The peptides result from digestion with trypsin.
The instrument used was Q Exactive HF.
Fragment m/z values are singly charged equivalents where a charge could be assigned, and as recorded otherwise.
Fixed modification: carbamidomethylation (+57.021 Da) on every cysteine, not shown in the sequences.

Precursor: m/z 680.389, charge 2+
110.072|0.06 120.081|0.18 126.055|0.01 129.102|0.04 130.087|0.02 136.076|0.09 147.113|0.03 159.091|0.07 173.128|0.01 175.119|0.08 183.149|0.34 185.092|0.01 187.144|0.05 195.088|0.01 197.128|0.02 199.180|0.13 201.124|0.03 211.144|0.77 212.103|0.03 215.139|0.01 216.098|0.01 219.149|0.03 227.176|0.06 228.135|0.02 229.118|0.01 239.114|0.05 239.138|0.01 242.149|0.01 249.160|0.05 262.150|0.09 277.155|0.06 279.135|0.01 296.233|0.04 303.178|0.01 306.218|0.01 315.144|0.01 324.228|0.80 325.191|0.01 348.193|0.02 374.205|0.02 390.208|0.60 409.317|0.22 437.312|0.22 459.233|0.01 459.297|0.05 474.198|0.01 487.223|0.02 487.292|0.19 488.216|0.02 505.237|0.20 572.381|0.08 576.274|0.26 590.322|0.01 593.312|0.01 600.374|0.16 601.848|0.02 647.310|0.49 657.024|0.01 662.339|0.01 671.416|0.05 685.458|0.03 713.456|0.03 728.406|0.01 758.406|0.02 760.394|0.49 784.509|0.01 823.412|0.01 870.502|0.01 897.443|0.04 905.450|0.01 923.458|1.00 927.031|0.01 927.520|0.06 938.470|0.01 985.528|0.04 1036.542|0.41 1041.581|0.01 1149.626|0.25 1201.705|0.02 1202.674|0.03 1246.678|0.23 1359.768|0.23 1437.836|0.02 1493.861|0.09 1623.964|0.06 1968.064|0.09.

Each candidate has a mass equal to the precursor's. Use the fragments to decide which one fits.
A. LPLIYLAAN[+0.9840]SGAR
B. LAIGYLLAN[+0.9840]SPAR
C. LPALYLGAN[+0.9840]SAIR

It is A, LPLIYLAAN[+0.9840]SGAR.

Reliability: 90%
Peak identities:
136.076 imm. Y
175.119 y1
183.149 a2
199.180 LI-CO internal
211.144 b2
216.098 SGA internal
227.176 LI internal
249.160 IY-CO internal
277.155 IY internal
296.233 a3
303.178 y3
306.218 b3-H2O
324.228 b3
348.193 YLA internal
390.208 y4
409.317 a4
437.312 b4
487.223 y5-H2O
487.292 PLIY internal
505.237 y5
572.381 a5
576.274 y6
600.374 b5
647.310 y7
671.416 PLIYLA internal
713.456 b6
760.394 y8
905.450 y9-H2O
923.458 y9
1036.542 y10
1149.626 y11
1246.678 y12
1359.768 p